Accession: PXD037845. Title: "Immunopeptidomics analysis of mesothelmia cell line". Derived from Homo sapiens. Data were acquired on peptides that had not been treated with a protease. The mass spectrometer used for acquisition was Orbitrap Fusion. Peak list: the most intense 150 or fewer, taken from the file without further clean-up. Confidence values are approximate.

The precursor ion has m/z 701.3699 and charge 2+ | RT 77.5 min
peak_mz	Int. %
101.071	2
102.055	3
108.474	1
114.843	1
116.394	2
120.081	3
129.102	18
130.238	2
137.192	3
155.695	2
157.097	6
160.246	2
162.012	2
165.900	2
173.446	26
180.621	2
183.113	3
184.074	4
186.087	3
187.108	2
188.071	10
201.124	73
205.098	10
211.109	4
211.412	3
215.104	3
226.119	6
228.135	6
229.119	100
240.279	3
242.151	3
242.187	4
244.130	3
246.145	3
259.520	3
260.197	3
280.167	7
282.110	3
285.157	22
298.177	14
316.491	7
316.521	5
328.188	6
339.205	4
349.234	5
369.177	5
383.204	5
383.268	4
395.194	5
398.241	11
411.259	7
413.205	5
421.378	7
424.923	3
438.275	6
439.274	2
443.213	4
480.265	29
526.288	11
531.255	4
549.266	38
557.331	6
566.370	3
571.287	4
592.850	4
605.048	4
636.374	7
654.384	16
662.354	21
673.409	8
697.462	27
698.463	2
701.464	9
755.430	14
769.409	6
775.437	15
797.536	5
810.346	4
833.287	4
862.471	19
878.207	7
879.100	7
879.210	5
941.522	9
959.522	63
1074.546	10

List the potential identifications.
{"VEVDPSLIKDTW": "99%"}

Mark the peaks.
205.098 y_1 | 549.266 y_4 | 662.354 y_5 | 775.437 y_6 | 862.471 y_7 | 959.522 y_8 | 480.265 y_8(2+) | 1074.546 y_9 | 229.119 b_2 | 328.188 b_3 | 443.213 b_4 | 531.255 y_4-H2O | 211.109 b_2-H2O | 201.124 a_2 | 187.108 internal-VD-CO | 215.104 internal-VD | 242.187 internal-IK | 244.130 internal-KD | 280.167 internal-PSL-H2O | 298.177 internal-PSL | 411.259 internal-PSLI | 413.205 internal-DPSL | 654.384 internal-PSLIKD | 102.055 E immonium